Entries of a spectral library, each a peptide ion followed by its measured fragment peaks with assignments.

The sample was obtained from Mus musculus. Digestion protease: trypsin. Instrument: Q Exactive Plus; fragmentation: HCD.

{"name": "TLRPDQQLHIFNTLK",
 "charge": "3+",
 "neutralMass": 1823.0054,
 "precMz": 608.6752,
 "moz": [128.107, 129.102, 130.086, 136.075, 147.112, 169.134, 175.119, 183.149, 187.144, 197.128, 199.180, 201.123, 211.143, 215.139, 223.153, 227.175, 234.124, 258.143, 262.118, 275.171, 299.139, 327.133, 371.238, 375.200, 388.253, 531.305, 535.231, 545.297, 548.245, 583.320, 593.306, 601.319, 601.833, 615.282, 622.356, 645.356, 675.362, 676.345, 695.283, 706.391, 711.377, 729.330, 732.392, 732.893, 735.439, 758.437, 788.447, 798.356, 798.848, 819.405, 831.449, 839.433, 842.412, 850.370, 872.499, 875.482, 889.482, 924.520, 942.469, 947.386, 952.520, 955.502, 988.571, 1007.481],
 "rel": [167, 337, 289, 999, 363, 105, 197, 231, 198, 98, 772, 141, 97, 108, 41, 475, 200, 43, 99, 46, 356, 137, 51, 173, 48, 48, 51, 175, 56, 224, 47, 42, 103, 54, 137, 55, 113, 41, 117, 41, 137, 255, 49, 91, 158, 109, 199, 99, 108, 103, 51, 265, 245, 137, 150, 307, 177, 107, 43, 42, 296, 155, 398, 128],
 "assignment": ["", "y1-H2O+", "y1-NH3+", "", "y1+", "", "", "", "a2+", "b2-H2O+", "", "", "", "b2+", "", "", "", "", "", "", "", "", "b3+", "int(IFN)", "", "", "", "b9++", "", "b5+", "", "", "b10++", "", "y5+", "", "b11++", "", "", "", "b6+", "", "b12++", "", "y6+", "", "", "", "", "", "", "b7+", "", "", "y7+", "", "", "a8+", "", "", "b8+", "", "", ""]}
Probability correct: 0.99

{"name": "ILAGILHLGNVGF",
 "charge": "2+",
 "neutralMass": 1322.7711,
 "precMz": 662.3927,
 "moz": [97.446, 110.071, 120.081, 129.101, 136.075, 155.117, 157.096, 166.086, 177.102, 185.128, 186.122, 199.161, 199.180, 199.199, 214.119, 223.107, 223.155, 227.175, 242.149, 251.150, 266.149, 295.238, 298.211, 327.237, 355.232, 356.229, 364.233, 421.252, 422.214, 440.323, 464.297, 468.316, 492.292, 521.282, 534.337, 577.381, 605.284, 605.375, 634.371, 705.400, 718.351, 718.458, 743.382, 776.447, 777.438, 804.465, 847.506, 848.523, 856.459, 861.499, 875.509, 885.476, 932.531, 982.537, 988.587, 1002.609, 1019.523, 1026.568, 1045.612, 1080.583, 1097.604, 1101.664, 1158.681, 1210.688],
 "rel": [83, 71, 223, 16, 39, 111, 18, 230, 80, 47, 17, 21, 999, 21, 16, 197, 19, 561, 68, 71, 57, 16, 45, 48, 83, 19, 50, 40, 37, 22, 51, 44, 118, 39, 50, 44, 18, 160, 40, 39, 21, 70, 101, 134, 66, 58, 49, 20, 93, 41, 180, 41, 92, 20, 31, 129, 36, 91, 31, 48, 269, 38, 17, 53],
 "assignment": ["", "imm. H", "imm. F", "int(VG-CO)", "", "", "int(VG)", "y1+", "", "int(LA)", "int(NV-CO)", "", "a2+", "", "int(NV)", "y2+", "int(LH-CO)", "b2+", "int(LAG)", "int(LH)", "", "", "b3+", "a4+", "b4+", "", "int(ILH)", "int(GILH)", "int(HLGN)", "a5+", "", "b5+", "", "", "", "", "", "", "", "", "", "b7+", "y7+", "", "", "", "", "", "y8+", "", "", "", "", "", "", "b10+", "", "y10+", "", "y11-NH3+", "y11+", "b11+", "b12+", "y12+"]}
Probability correct: 0.99

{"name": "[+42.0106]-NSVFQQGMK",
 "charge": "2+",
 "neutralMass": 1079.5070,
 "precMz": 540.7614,
 "moz": [84.045, 84.081, 86.097, 87.056, 88.040, 97.443, 101.071, 102.055, 110.072, 120.081, 129.066, 129.102, 130.050, 130.086, 136.075, 147.112, 157.061, 157.133, 159.112, 166.086, 173.092, 175.119, 181.061, 183.149, 185.165, 198.087, 199.071, 208.071, 211.143, 215.138, 216.097, 226.082, 233.129, 240.097, 244.092, 261.124, 276.133, 288.203, 297.158, 298.140, 315.165, 325.150, 335.174, 344.162, 445.225, 446.209, 463.233, 475.249, 483.755, 491.258, 574.266, 591.294, 604.340, 629.380, 703.328, 705.391, 706.396, 730.427, 738.360, 837.425, 868.443, 869.454, 924.463, 966.510],
 "rel": [188, 438, 999, 121, 54, 135, 160, 144, 437, 461, 206, 483, 58, 116, 389, 262, 88, 53, 113, 86, 91, 250, 146, 98, 44, 110, 90, 274, 55, 83, 106, 420, 266, 46, 288, 123, 93, 48, 44, 42, 56, 57, 182, 46, 44, 117, 158, 48, 99, 129, 126, 140, 93, 57, 45, 312, 372, 223, 737, 280, 57, 302, 101, 202],
 "assignment": ["imm. Q-NH3", "imm. K-NH3", "", "imm. N", "", "", "imm. Q", "", "", "imm. F", "a1+", "y1-H2O+", "", "y1-NH3+", "", "y1+", "b1+", "", "", "", "", "", "", "", "", "", "", "", "", "", "a2+", "b2-H2O+", "", "", "b2+", "y2-NH3+", "", "", "", "", "a3+", "b3-H2O+", "y3+", "", "y4-H2O+", "y4-NH3+", "y4+", "", "", "", "y5-NH3+", "y5+", "", "", "", "", "", "", "y6+", "y7+", "", "", "y8+", ""]}
Probability correct: 0.90